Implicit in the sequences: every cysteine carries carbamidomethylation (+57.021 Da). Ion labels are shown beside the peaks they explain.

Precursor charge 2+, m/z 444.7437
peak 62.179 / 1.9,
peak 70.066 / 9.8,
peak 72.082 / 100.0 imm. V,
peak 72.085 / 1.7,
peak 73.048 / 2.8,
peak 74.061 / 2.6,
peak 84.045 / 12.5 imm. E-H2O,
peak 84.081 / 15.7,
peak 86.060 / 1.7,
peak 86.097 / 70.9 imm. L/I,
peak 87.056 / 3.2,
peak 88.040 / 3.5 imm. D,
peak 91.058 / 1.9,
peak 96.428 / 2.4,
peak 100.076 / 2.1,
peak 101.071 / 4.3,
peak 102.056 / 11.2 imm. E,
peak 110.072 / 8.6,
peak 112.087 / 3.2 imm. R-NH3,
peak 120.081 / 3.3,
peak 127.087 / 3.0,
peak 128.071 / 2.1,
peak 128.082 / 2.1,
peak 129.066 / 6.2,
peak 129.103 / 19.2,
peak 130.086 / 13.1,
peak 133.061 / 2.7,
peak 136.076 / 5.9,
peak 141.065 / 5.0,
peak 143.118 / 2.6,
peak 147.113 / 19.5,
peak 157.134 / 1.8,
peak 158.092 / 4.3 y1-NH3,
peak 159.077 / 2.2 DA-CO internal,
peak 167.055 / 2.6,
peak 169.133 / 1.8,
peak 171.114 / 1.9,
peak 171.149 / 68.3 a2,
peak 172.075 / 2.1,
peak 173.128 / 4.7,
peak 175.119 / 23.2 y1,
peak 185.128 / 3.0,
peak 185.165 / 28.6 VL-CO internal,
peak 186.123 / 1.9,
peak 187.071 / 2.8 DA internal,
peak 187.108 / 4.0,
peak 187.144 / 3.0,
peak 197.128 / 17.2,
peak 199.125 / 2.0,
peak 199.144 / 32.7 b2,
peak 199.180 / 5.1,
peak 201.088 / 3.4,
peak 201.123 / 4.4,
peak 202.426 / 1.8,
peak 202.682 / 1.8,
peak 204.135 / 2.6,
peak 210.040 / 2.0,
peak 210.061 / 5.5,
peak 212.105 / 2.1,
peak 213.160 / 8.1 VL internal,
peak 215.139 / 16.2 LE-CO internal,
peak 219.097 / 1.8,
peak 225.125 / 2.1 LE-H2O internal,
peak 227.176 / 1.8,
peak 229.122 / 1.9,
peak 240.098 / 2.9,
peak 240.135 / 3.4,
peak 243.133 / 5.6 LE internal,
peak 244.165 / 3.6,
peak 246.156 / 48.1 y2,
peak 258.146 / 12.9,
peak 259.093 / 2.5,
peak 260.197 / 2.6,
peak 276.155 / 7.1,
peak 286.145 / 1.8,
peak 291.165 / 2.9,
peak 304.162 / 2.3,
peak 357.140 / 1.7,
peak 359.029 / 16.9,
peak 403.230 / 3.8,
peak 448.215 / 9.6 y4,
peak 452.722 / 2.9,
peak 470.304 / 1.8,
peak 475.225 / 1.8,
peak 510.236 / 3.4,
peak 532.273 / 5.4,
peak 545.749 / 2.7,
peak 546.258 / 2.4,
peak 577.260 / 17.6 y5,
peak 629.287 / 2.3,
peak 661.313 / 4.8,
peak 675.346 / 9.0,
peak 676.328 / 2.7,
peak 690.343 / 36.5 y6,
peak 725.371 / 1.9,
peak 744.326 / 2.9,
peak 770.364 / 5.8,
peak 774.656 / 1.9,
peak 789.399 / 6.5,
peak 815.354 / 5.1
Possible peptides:
1) VVLESDAR: 99%
Molecular formula: C37H65N11O14
Explained intensity: 59%
Cleavages seen: 5 of 7
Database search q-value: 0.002
Source protein: Ras-related protein Rab-35 (rab-35, Q9U2C3)
Location: 131-138
Species: Caenorhabditis elegans
Measured neutral mass: 887.473 Da
Order not fixed by the main ion series: S5-D6

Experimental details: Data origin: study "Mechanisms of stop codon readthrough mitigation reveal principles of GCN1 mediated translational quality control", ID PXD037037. Species listed for the study: Caenorhabditis elegans and Homo sapiens. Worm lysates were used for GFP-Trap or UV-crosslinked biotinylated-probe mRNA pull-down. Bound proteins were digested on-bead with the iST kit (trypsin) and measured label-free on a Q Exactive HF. Proteins were proteolysed with trypsin. Mass spectrometer: Q Exactive HF. Fragmentation method: HCD.